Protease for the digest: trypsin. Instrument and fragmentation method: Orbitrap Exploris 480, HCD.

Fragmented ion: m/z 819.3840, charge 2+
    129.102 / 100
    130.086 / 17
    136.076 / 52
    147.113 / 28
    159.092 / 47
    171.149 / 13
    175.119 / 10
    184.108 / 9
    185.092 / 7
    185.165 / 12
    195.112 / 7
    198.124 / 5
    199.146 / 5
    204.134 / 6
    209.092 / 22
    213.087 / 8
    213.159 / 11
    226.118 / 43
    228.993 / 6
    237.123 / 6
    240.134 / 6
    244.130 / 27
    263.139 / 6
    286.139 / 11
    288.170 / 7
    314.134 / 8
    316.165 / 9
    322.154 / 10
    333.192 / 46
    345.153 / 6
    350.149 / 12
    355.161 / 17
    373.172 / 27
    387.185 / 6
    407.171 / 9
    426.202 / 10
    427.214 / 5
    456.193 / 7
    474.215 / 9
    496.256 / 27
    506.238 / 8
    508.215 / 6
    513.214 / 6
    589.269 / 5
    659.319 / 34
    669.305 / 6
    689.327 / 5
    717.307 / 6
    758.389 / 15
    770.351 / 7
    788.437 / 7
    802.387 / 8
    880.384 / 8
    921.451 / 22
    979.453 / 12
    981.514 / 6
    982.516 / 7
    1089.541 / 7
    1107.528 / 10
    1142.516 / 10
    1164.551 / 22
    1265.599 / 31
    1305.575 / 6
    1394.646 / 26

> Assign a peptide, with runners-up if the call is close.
{"DKETGWYVYYWK": "very strong"}

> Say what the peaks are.
129.102 = y(1)-H2O; 136.076 = Y immonium; 159.092 = W immonium; 333.192 = y(2); 226.118 = b(2)-H2O; 659.319 = y(4); 1265.599 = y(9); 147.113 = y(1); 373.172 = b(3); 244.130 = b(2); 496.256 = y(3); 1394.646 = y(10); 921.451 = y(6); 1164.551 = y(8); 130.086 = y(1)-NH3; 355.161 = b(3)-H2O; 758.389 = y(5); 350.149 = internal WY; 979.453 = b(8); 1107.528 = y(7); 426.202 = internal YVY; 322.154 = internal WY-CO; 1142.516 = b(9); 316.165 = y(2)-NH3; 407.171 = internal GWY; 474.215 = b(4); 880.384 = b(7); 506.238 = internal GWYV; 1305.575 = b(10); 513.214 = internal YYW; 263.139 = internal YV; 589.269 = internal YVYY

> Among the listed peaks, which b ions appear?
b2, b3, b4, b7, b8, b9 and b10.

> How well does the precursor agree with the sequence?
We calculate m/z 819.3854, so the error is -1.7 ppm.

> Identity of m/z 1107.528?
The peak at m/z 1107.528 is assigned to y(7), which represents the last 7 residues (WYVYYWK), charge 1+.

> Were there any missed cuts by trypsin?
missed=1; after K2.